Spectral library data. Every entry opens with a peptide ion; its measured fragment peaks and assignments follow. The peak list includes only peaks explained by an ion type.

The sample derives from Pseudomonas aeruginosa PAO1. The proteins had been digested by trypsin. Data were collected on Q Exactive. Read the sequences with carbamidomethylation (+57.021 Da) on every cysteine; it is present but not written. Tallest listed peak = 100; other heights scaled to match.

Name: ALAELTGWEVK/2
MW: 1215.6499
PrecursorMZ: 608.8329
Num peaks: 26
157.133 100 a2
159.091 11 imm W
173.092 13 internal AE-CO
185.128 79 b2
201.086 29 internal AE
215.138 6 internal LT
244.108 10 internal GW
246.180 17 y2
256.165 24 b3
314.170 16 internal LAE
316.128 6 internal WE
345.155 8 internal TGW
357.212 19 y3-H2O
373.149 11 internal GWE
375.223 11 y3
385.207 11 b4
474.197 14 internal TGWE
561.301 9 y4
618.323 30 y5
719.370 47 y6
814.445 3 y7-H2O
832.454 40 y7
943.485 7 y8-H2O
961.496 24 y8
1014.523 4 y9-H2O
1032.533 51 y9
P(correct): 99%

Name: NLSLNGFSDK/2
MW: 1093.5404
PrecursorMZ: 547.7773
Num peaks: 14
173.128 6 internal LS-CO
183.113 25 internal LS-H2O
200.139 100 a2
201.123 6 internal LS
211.108 12 b2-NH3
228.134 25 b2
297.155 14 b3-H2O
349.171 25 y3
490.755 12 y9++
496.237 5 y4
553.262 13 y5
667.306 31 y6
780.382 23 y7
867.421 64 y8
P(correct): 99%

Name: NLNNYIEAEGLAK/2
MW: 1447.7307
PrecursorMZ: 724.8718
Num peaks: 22
200.139 100 a2
211.108 11 b2-NH3
218.150 18 y2
228.134 46 b2
229.093 17 internal NN
325.150 8 b3-NH3
331.234 6 y3
342.177 11 b3
388.255 35 y4
392.155 15 internal NNY
439.192 9 b4-NH3
517.298 17 y5
588.334 36 y6
602.259 7 b5-NH3
619.286 11 b5
699.368 12 y7-H2O
717.377 54 y7
830.461 64 y8
993.523 24 y9
1107.563 17 y10
1204.585 11 y11-NH3
1221.613 34 y11
P(correct): 99%